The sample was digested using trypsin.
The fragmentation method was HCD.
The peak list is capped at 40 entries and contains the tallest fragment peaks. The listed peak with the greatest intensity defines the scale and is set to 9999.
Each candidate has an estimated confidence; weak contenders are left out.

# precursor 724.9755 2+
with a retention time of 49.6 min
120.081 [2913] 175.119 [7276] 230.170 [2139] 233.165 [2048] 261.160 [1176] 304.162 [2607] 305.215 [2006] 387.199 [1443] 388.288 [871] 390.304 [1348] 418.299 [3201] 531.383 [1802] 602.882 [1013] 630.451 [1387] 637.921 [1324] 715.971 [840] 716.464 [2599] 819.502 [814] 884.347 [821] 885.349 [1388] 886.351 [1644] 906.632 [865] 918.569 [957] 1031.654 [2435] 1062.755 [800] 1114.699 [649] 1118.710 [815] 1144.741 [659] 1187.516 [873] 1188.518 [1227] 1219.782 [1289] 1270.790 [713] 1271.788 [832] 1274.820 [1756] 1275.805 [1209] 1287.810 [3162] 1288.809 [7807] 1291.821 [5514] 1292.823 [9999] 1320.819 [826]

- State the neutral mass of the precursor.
  A neutral mass of 1447.936 Da follows from (m/z − 1.00728) × 2.

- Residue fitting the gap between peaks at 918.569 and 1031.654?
  A difference of 113.085 is observed; it matches leucine or isoleucine (L/I), residue mass 113.084.

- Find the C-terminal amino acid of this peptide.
  R = arginine.

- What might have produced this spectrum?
  [TMTpro]-ILVK[TMTpro]PDR - 98%

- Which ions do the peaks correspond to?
  175.12 y1
305.22 cleaved tag
387.20 y3
390.30 a1
418.30 b1
531.38 b2
630.45 b3
637.92 b6^2
715.97 precursor-H2O^2
716.46 precursor-NH3^2
819.50 y4
918.57 y5
1031.65 y6
1062.76 b4

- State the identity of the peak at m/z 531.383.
  m/z 531.383 corresponds to b2, i.e. the first 2 residues (IL), charge 1+.

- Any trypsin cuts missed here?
  No site was missed.

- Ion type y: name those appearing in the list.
  y1, y3, y4, y5 and y6.